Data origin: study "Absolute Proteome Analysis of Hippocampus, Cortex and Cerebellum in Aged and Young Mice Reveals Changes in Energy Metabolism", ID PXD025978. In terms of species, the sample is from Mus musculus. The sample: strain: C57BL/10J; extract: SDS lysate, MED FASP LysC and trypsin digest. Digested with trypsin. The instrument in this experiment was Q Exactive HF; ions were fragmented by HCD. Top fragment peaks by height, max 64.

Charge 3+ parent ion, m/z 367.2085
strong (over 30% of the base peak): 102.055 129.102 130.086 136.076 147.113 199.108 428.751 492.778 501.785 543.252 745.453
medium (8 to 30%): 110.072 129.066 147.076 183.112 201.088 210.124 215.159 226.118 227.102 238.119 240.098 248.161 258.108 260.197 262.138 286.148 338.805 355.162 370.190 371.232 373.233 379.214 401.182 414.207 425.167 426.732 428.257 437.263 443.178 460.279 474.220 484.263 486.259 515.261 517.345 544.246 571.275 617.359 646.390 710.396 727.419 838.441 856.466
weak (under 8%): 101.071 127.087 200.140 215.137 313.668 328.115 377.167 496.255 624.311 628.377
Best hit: PEQVERLTK
Conf.: 99%
Not ruled out: n/a
Modifications: none | Formula: C47H82N14O16 | Precursor mass error: +0.3 ppm | Measured neutral mass: 1098.604 Da
What each peak is: 147.113: y1, 248.161: y2, 517.345: y4, 646.390: y5, 745.453: y6, 373.233: y6 2+, 437.263: y7 2+, 501.785: y8 2+, 227.102: b2, 355.162: b3, 370.190: b6 2+, 426.732: b7 2+, 129.102: y1-H2O, 130.086: y1-NH3, 628.377: y5-H2O, 428.257: y7-H2O 2+, 428.751: y7-NH3 2+, 492.778: y8-H2O 2+, 199.108: a2, 240.098: internal-EQ-H2O, 258.108: internal-EQ, 101.071: imm(Q), 102.055: imm(E)